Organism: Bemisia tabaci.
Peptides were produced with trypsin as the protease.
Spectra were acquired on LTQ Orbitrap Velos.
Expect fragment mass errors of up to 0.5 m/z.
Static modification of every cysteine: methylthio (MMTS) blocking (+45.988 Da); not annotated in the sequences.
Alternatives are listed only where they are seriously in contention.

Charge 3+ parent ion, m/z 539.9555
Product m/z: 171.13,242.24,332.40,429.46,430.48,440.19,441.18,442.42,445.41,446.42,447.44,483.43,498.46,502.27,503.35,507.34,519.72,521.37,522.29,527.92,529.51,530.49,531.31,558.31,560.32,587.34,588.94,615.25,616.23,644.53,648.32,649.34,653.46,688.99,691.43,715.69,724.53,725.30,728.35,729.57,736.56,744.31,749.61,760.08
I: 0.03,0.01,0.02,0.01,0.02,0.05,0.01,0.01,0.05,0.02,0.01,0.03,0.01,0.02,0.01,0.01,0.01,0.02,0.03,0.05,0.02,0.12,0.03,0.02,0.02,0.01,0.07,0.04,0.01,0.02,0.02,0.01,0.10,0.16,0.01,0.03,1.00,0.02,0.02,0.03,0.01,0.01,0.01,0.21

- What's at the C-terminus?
  K, lysine.

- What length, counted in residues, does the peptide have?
  It has 15 residues.

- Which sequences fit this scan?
  1. VAAAEVKEEMLNSVK: 0.99

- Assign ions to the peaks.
  171.13  b2
483.43  y13+++
588.94  y10++
653.46  y11++
688.99  y12++
724.53  y13++
760.08  y14++

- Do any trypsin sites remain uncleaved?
  Cleavage was missed after K7, for a total of 1.